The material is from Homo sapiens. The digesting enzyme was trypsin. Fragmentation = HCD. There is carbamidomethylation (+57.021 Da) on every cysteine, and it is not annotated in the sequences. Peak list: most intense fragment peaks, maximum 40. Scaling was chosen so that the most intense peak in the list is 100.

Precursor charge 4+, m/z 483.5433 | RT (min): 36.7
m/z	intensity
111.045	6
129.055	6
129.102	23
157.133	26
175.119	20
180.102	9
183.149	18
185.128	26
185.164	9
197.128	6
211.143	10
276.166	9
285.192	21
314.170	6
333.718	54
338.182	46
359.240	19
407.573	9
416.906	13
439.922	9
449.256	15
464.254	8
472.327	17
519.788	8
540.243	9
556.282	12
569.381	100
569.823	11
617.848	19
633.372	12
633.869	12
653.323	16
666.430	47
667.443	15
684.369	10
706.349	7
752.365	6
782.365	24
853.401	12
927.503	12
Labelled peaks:
157.13,internal LA-CO
175.12,y1
183.15,internal PL-CO
185.13,internal LA
211.14,internal PL
285.19,y5++
333.72,y6++
359.24,y3
464.25,b8++
472.33,y4
519.79,b9-NH3++
569.38,y5
633.37,b11++
633.87,b11++ iso1
666.43,y6
927.50,b8
Leading candidate: KGLRNDKDKPLPPLLAR
Est. probability: 0.90
Chemical formula: C86H151N27O23
Calculated monoisotopic mass: 1930.1476 Da
Source protein: Chromodomain-helicase-DNA-binding protein 4 (CHD4, Q14839)
Position in protein: 1390-1406
Organism: Homo sapiens